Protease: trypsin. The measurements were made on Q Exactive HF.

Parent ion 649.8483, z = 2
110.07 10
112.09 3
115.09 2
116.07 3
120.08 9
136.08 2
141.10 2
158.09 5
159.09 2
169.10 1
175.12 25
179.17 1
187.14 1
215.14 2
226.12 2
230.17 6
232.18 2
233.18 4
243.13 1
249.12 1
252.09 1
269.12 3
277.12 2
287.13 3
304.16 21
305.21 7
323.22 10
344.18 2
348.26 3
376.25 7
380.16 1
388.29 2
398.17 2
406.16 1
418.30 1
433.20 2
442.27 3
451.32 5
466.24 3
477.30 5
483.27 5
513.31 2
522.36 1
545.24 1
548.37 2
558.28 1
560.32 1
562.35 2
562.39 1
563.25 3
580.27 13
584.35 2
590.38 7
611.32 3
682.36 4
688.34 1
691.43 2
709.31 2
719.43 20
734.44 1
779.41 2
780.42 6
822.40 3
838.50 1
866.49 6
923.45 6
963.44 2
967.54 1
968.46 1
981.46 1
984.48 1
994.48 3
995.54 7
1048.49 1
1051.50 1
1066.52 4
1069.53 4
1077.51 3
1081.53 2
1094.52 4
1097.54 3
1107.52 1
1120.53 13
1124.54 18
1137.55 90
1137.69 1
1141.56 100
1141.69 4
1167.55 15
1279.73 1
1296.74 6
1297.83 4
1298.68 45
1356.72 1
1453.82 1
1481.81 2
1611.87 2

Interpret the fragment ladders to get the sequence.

The 2+ precursor ion, m/z 649.8483, has neutral mass 1297.682 Da.

The y ladder begins at 19.018 (water plus a proton) and is read from the C-terminus:
y1 175.12: +156.10 = R
y2 304.16: +129.04 = E
y3 433.20: +129.04 = E
y4 580.27: +147.07 = F
y5 709.31: +129.04 = E
y6 822.40: +113.09 = L/I
y7 923.45: +101.05 = T
Delta (MH+ - last y): 375.24 = A with the terminal +304.21

b series (read from the N-terminus; start 1.007, a proton):
b1 376.25: +375.24 = A with the terminal +304.21
b2 477.30: +101.05 = T
b3 590.38: +113.08 = L/I
b4 719.43: +129.05 = E
b5 866.49: +147.06 = F
b6 995.54: +129.05 = E
How far from the last b ion to MH+ minus water? 285.14 = a gap that fits E + R, or V + W (order open)

Peptide: (tmtpro)-ATLEFEER | calculated mass: 1297.684 Da. The masses do not tell L from I, so that choice is not read from the ladders.

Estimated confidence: almost certain, 99%
Annotation: 112.09: immonium R-NH3, 120.08: immonium F, 158.09: y1-NH3, 175.12: y1, 287.13: y2-NH3, 304.16: y2, 305.21: cleaved tag, 344.18: internal TLE, 348.26: a1, 376.25: b1, 406.16: internal EFE, 433.20: y3, 477.30: b2, 562.39: a3, 563.25: y4-NH3, 580.27: y4, 590.38: b3, 691.43: a4, 709.31: y5, 719.43: b4, 822.40: y6, 838.50: a5, 866.49: b5, 923.45: y7, 967.54: a6, 995.54: b6, 1298.68: prec